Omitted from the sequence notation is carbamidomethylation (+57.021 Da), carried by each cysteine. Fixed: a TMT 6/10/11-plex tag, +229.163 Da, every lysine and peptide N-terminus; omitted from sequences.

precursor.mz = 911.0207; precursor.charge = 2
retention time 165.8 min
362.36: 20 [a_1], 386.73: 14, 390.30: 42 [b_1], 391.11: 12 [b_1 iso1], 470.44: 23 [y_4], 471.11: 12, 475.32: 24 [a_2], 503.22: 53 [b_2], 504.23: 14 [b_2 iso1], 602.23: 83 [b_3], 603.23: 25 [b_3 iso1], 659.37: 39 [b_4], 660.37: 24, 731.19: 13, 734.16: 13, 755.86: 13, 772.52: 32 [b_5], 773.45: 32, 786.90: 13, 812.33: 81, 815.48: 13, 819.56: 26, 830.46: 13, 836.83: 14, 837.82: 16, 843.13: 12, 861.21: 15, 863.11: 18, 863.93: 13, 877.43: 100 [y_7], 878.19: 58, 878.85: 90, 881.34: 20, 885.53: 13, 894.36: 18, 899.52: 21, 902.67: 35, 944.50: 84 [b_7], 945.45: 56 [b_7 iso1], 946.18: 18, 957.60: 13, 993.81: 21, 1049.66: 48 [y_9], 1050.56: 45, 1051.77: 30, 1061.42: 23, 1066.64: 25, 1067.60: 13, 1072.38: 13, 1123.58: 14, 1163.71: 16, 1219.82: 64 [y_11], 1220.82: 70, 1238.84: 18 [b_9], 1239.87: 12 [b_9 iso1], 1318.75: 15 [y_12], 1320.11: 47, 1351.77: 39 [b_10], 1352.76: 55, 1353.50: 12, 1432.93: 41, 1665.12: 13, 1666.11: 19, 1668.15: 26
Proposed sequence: CLVGLGDFFLPVVR [0.99]
Mods: only the fixed ones; Molecular formula: C83[13C]4H138N19[15N]O20S; Calculated monoisotopic mass: 1820.0222 Da; Mass error: +2.6 ppm; Share of listed intensity explained: 42%; Cleavages seen: 8 of 13; From protein: UNC93-like protein MFSD11 (PAPYR_3791, A0ABQ8UR92)

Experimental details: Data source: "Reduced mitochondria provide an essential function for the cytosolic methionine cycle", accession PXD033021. Biological source: Paratrimastix pyriformis. Sample conditions: material: cells; tmt channels: differential centrifugation subcellular fractions (LOPIT). Peptides were generated by digestion with trypsin. The mass spectrometer used was Orbitrap Fusion, with CID as the fragmentation method. Fragment m/z values are accurate only to about 0.5.